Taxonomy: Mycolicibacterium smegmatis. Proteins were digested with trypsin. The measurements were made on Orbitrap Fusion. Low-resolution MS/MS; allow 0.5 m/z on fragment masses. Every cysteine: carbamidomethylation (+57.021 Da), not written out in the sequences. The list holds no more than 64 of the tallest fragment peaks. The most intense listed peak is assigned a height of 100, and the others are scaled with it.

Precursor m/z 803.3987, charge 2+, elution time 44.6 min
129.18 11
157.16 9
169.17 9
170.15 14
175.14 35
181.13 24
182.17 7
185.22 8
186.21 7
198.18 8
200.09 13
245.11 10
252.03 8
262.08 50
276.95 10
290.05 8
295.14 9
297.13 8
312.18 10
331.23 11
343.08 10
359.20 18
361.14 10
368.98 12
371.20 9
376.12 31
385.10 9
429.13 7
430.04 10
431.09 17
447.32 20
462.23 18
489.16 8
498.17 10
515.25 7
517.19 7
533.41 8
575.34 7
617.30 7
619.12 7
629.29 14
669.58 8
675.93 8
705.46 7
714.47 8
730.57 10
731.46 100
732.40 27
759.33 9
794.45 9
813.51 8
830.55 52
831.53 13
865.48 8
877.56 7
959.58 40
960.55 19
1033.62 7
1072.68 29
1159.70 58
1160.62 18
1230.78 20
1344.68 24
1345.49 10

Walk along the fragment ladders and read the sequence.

Converting the precursor at m/z 803.3987 (2+) to neutral mass gives 1604.783 Da.

y series, C-terminal residue first, counted from water plus a proton (19.018):
y1 175.14: +156.12 = R
y 361.14: +186.00 = perhaps W, or A + D, or E + G, or S + V (order unknown)
y 462.23: +101.09 = T
y 533.41: +71.18 = A
y 731.46: +198.05 = perhaps P + T, or V + V (order unknown)
y 830.55: +99.09 = V
y 959.58: +129.03 = E
y 1072.68: +113.10 = L/I
y 1159.70: +87.02 = S
y 1230.78: +71.08 = A
y 1344.68: +113.90 = N
Gap from the last y ion to MH+: 261.11 = perhaps C(+57.02) + T, or F + N, or M(+15.99) + N (order unknown)

b-ion series, N-terminus onward, starting at 1.007 (a proton):
b2 262.08: +261.07 = perhaps C(+57.02) + T, or F + N, or M(+15.99) + N (order unknown)
b3 376.12: +114.04 = N
b4 447.32: +71.20 = A

Putting the steps together: <gap 261.07>NASLEV<gap 198.05>AT<gap 186.00>R. This is not a full sequence. Mass does not tell L from I, so L stands for either.

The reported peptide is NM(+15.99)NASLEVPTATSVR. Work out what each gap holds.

- NM(+15.99): calculated 261.078, observed 261.07
- PT: calculated 198.100, observed 198.05
- SV: calculated 186.100, observed 186.00
Its calculated mass is 1604.783 Da, and the precursor gives 1604.783.

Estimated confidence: secure, 99%
Assignments: {"y1-H2O": 157.16, "y1": 175.14, "b2-NH3": 245.11, "b2": 262.08, "b3-NH3": 359.20, "y3": 361.14, "b3": 376.12, "b4-H2O": 429.13, "b4": 447.32, "y4": 462.23, "y5-H2O": 515.25, "b5-NH3": 517.19, "y5": 533.41, "y6-NH3": 617.30, "b6-H2O": 629.29, "y7-NH3": 714.47, "y7": 731.46, "y7 M+1": 732.40, "b7-NH3": 759.33, "precursor-H2O²⁺": 794.45, "y8-NH3": 813.51, "y8": 830.55, "y8 M+1": 831.53, "y9": 959.58, "y9 M+1": 960.55, "y10": 1072.68, "y11": 1159.70, "y11 M+1": 1160.62, "y12": 1230.78, "y13": 1344.68, "y13 M+1": 1345.49}